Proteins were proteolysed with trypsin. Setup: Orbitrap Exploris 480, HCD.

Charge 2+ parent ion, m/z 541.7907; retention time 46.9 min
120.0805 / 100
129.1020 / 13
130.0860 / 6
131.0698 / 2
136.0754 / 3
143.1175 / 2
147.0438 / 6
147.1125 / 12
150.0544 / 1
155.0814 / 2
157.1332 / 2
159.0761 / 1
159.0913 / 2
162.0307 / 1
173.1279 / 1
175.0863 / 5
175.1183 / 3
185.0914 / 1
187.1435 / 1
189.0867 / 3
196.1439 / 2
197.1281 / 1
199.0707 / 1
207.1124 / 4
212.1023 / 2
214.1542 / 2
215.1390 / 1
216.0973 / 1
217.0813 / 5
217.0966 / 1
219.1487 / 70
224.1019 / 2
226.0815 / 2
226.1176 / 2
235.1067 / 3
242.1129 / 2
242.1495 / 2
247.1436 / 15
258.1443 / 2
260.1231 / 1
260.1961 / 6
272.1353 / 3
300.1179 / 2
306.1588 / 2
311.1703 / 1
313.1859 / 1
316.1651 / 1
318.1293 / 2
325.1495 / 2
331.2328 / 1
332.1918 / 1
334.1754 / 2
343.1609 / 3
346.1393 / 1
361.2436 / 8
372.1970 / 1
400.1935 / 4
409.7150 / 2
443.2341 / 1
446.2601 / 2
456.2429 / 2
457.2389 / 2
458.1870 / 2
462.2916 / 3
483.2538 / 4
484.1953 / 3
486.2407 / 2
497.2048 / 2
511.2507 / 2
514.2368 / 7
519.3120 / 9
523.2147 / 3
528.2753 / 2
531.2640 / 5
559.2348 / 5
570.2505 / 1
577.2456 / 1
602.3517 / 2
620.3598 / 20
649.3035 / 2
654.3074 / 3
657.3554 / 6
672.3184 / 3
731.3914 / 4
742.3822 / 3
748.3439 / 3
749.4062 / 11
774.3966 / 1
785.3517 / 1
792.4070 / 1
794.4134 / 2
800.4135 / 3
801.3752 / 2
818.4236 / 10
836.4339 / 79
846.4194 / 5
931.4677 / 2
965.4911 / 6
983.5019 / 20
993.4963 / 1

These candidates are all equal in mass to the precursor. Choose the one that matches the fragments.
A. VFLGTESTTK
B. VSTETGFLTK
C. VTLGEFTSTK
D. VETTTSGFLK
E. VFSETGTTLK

E, that is, VFSETGTTLK. Matching the b and y ions to the spectrum gives 4 for A, 3 for B, 2 for C, 3 for D and 11 for E.

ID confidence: almost certain
Assigned peaks: immonium F (120.08), y1-H2O (129.10), y1-NH3 (130.09), y1 (147.11), internal TG (159.08), internal TL-CO (187.14), internal SE-CO (189.09), internal TL-H2O (197.13), internal SE-H2O (199.07), internal FS-CO (207.11), internal TL (215.14), internal SE (217.08), internal FS-H2O (217.10), a2 (219.15), internal FS (235.11), internal TGT-H2O (242.11), b2 (247.14), internal TGT (260.12), y2 (260.20), internal SET-H2O (300.12), b3-H2O (316.17), internal SET (318.13), b3 (334.18), y3 (361.24), y8-H2O^2+ (409.72), y4 (462.29), y9-H2O^2+ (483.25), y5 (519.31), y6-H2O (602.35), y6 (620.36), y7-H2O (731.39), y7 (749.41), y8-H2O (818.42), y8 (836.43), y9-H2O (965.49), y9 (983.50)